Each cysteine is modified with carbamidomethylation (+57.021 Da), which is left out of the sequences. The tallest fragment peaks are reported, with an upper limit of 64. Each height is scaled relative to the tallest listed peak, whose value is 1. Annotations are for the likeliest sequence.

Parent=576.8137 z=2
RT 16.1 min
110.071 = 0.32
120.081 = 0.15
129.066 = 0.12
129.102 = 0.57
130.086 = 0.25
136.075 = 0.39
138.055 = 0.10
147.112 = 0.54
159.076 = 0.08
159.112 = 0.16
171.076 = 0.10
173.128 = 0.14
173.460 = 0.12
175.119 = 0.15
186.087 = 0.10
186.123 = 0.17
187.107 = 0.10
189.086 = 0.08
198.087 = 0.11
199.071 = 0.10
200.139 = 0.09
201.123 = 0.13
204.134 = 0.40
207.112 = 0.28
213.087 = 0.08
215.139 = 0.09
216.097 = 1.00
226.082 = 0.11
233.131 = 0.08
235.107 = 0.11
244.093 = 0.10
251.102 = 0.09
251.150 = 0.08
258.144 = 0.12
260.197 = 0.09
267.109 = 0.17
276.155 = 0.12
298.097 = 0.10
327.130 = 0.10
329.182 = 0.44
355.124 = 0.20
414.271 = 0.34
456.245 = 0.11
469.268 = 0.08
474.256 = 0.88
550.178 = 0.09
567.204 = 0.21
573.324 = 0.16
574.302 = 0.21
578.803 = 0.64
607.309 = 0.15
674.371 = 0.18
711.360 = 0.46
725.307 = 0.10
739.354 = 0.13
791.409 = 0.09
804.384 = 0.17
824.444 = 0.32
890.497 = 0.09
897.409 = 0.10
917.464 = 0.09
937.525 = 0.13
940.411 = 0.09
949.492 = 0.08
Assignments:
y1	147.112
y2	204.134
y4	414.271
y5	574.302
y6	711.360
y7	824.444
y8	937.525
y8 2+	469.268
b2	216.097
b3	329.182
b6	739.354
b8	949.492
y1-H2O	129.102
y1-NH3	130.086
y2-H2O	186.123
y2-NH3	187.107
b2-H2O	198.087
b2-NH3	199.071
immonium H	110.071
Sequence: TNIIHCPIGK
ID confidence: 99%
Mods: only the fixed ones | Molecular formula: C50H85N15O14S | Explained intensity: 45% | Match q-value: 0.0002

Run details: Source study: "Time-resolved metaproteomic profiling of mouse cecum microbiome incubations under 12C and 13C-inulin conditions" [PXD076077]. Protein digestion was performed with trypsin. Fragmentation by HCD; spectra measured on Orbitrap Fusion.